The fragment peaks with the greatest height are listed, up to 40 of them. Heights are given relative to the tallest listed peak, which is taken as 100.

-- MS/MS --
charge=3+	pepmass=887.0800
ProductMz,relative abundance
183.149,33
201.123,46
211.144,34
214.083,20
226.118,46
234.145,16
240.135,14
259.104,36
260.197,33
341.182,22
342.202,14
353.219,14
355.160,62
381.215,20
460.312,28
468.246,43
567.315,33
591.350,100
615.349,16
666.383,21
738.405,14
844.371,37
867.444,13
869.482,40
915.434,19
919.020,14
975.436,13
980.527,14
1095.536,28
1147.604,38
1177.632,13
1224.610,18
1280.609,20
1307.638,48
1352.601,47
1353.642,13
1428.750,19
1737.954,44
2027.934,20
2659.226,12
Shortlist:
* SLTGLATELQANDPDDIEYDSIIK, carrying a calcium ion in place of two protons (+37.947 Da) at an undetermined site [40%]
* something else [60%]
Ion assignments:
201.123: b(2)
260.197: y(2)
341.182: b(4)-H2O
460.312: y(4)
738.405: y(6)
867.444: y(7)
980.527: y(8)
1307.638: y(11)
1352.601: b(13)
2659.226: parent

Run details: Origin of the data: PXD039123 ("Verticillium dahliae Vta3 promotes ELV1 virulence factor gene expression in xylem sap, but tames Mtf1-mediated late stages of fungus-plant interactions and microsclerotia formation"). The biological material was derived from Verticillium dahliae JR2. Experimental condition: strain: JR2; material: mycelium; medium: potato dextrose medium; time: 5 days growth; extract: GFP-Trap pull-down eluate. Digestion: trypsin. Spectra from Q Exactive HF. Fragment peaks have been charge-reduced to 1+ wherever their charge could be determined.